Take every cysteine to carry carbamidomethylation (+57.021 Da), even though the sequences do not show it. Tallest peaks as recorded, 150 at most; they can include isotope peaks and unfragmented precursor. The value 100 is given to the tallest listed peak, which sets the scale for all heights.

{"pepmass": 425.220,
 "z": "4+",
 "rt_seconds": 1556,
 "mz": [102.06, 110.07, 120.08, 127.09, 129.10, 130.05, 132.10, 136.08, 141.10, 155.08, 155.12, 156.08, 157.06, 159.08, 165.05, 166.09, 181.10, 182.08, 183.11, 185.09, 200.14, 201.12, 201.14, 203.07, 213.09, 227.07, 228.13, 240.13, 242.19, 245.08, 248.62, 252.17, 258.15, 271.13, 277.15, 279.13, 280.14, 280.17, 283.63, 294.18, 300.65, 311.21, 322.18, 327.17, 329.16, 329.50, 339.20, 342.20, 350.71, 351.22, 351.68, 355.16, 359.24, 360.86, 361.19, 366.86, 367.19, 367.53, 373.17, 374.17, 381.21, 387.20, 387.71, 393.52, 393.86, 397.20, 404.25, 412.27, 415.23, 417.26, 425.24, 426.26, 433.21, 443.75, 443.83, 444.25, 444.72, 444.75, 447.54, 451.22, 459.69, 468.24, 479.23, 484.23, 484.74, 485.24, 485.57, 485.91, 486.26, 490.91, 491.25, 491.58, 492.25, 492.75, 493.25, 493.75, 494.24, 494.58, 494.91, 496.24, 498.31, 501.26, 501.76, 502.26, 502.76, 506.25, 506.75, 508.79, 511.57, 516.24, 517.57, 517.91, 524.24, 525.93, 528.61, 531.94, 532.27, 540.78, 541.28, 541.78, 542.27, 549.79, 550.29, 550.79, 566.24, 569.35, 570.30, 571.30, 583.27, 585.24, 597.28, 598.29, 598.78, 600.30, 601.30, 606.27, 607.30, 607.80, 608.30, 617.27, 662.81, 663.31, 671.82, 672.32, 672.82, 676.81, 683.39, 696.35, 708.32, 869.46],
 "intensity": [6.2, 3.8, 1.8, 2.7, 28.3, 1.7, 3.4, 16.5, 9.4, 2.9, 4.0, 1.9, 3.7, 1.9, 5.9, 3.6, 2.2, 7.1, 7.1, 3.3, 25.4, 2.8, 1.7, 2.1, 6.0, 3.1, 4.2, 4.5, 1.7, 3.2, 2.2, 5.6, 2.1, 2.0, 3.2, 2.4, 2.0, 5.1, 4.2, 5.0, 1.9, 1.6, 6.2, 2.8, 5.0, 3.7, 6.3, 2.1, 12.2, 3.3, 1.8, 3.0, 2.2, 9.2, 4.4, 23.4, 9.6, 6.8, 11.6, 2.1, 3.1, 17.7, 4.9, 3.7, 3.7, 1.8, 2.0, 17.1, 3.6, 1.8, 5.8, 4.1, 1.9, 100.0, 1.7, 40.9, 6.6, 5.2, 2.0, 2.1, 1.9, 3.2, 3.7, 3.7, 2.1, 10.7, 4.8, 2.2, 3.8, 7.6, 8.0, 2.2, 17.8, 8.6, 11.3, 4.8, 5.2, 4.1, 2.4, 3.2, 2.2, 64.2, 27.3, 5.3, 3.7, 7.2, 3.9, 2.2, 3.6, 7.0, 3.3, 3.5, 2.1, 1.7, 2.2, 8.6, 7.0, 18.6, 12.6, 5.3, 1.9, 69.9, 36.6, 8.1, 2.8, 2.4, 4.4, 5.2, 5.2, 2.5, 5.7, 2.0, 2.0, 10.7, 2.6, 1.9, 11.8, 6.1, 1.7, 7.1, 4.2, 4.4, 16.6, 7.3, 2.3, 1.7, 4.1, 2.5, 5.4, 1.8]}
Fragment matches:
- immonium E, 102.06
- y1, 132.10
- int. DP-CO, 185.09
- a2, 200.14
- a2 iso1, 201.14
- int. DP, 213.09
- int. ED-H2O, 227.07
- b2, 228.13
- int. KE-H2O, 240.13
- int. IK, 242.19
- int. ED, 245.08
- int. KE, 258.15
- b5^2, 300.65
- b3-NH3, 339.20
- y6-NH3^2, 342.20
- y6^2, 350.71
- y6^2 iso1, 351.22
- int. KED-H2O, 355.16
- y3, 359.24
- y10^3, 366.86
- y10^3 iso1, 367.19
- y10^3 iso2, 367.53
- int. KED, 373.17
- int. KED iso1, 374.17
- y7^2, 415.23
- y8^2, 443.75
- y8^2 iso1, 444.25
- y8^2 iso2, 444.75
- b4-NH3, 468.24
- int. IKED, 486.26
- y13^3, 490.91
- y13^3 iso1, 491.25
- y13^3 iso2, 491.58
- y9-H2O^2, 492.25
- y9-H2O^2 iso1, 492.75
- y4-NH3, 498.31
- y9^2, 501.26
- y9^2 iso1, 501.76
- y9^2 iso2, 502.26
- y9^2 iso3, 502.76
- y14^3, 528.61
- y10-H2O^2, 540.78
- y10^2, 549.79
- y10^2 iso1, 550.29
- y10^2 iso2, 550.79
- y5-NH3, 569.35
- b5-NH3, 583.27
- y11-NH3^2, 598.78
- b5, 600.30
- b5 iso1, 601.30
- y11^2, 607.30
- y11^2 iso1, 607.80
- y11^2 iso2, 608.30
- y12-H2O^2, 662.81
- y12-NH3^2, 663.31
- y12^2, 671.82
- y12^2 iso1, 672.32
- y12^2 iso2, 672.82
- y6-NH3, 683.39
- y8-NH3, 869.46
Putative IDs:
- NIKEDPDGENARRAL (confidence 0.99)
Formula: C69H116N24O26 | Bonds covered: 11 of 14 | From protein: Myelin expression factor 2 (MYEF2, Q9P2K5) | Residues the ladder does not order: N10-R12, R13-A14

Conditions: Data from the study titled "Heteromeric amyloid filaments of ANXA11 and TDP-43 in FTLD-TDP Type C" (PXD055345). Material from Homo sapiens was analysed. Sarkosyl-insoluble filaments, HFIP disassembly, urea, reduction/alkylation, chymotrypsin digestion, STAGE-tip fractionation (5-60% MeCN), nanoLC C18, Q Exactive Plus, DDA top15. Sample conditions: material: prefrontal cortex, sarkosyl-insoluble filament extract; clinical group: FTLD-TDP type C; extract: sarkosyl-insoluble, chymotrypsin digest; fraction: 1. Protease for the digest: chymotrypsin. Tandem mass spectra were obtained on Q Exactive Plus by means of HCD fragmentation.